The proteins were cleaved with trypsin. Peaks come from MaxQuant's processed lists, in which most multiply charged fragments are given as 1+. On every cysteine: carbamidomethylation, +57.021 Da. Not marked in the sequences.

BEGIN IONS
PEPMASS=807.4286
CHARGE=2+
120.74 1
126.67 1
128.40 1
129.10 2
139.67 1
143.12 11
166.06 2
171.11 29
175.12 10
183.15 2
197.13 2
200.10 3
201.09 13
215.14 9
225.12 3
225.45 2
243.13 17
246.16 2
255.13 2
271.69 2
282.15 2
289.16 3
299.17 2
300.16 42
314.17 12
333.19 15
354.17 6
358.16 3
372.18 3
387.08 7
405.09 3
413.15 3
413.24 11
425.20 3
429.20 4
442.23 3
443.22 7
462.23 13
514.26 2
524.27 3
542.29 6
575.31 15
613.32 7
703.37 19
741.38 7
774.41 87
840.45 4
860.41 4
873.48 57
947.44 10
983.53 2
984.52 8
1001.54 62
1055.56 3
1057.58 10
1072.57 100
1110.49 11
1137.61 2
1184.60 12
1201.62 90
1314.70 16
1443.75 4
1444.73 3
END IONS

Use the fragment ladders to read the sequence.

For the precursor at m/z 807.4286 in charge state 2+, the neutral mass is 1612.843 Da.

y series, C-terminal end first, starting from the mass of water plus a proton (19.018):
y1 175.12: +156.10 = R
y2 246.16: +71.04 = A
y3 333.19: +87.03 = S
y4 462.23: +129.04 = E
y5 575.31: +113.08 = L/I
y6 703.37: +128.06 = Q
y7 774.41: +71.04 = A
y8 873.48: +99.07 = V
y9 1001.54: +128.06 = Q
y10 1072.57: +71.03 = A
y11 1201.62: +129.05 = E
y12 1314.70: +113.08 = L/I
y13 1443.75: +129.05 = E
Step from the final y ion to the whole peptide (MH+): 170.10 = a mass that would fit A + V, or G + L/I

b ladder, starting at 1.007 for a proton, read from the N-terminus:
b2 171.11: +170.10 = a mass that would fit A + V, or G + L/I
b3 300.16: +129.05 = E
b4 413.24: +113.08 = L/I
b5 542.29: +129.05 = E
b6 613.32: +71.03 = A
b7 741.38: +128.06 = Q
b8 840.45: +99.07 = V

That gives [170.10]ELEAQVAQLESAR; these steps do not settle the rest. I and L are not distinguished.

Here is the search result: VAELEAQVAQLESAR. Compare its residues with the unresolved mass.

The gap of 170.10 is VA, calculated 170.106.
Peptide mass: 1612.842 Da (calculated).

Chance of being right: 99%
Matched peaks: 143.12 [a2]; 171.11 [b2]; 175.12 [y1]; 200.10 [AQ internal]; 201.09 [AE internal]; 215.14 [EL-CO internal]; 225.12 [EL-H2O internal]; 243.13 [EL internal]; 246.16 [y2]; 282.15 [b3-H2O]; 299.17 [AQV internal]; 300.16 [b3]; 314.17 [AEL internal]; 333.19 [y3]; 354.17 [ELE-H2O internal]; 372.18 [ELE internal]; 413.24 [b4]; 442.23 [LEAQ internal]; 443.22 [AELE internal]; 462.23 [y4]; 542.29 [b5]; 575.31 [y5]; 613.32 [b6]; 703.37 [y6]; 741.38 [b7]; 774.41 [y7]; 840.45 [b8]; 873.48 [y8]; 983.53 [y9-H2O]; 984.52 [y9-NH3]; 1001.54 [y9]; 1055.56 [y10-NH3]; 1072.57 [y10]; 1184.60 [y11-NH3]; 1201.62 [y11]; 1314.70 [y12]; 1443.75 [y13]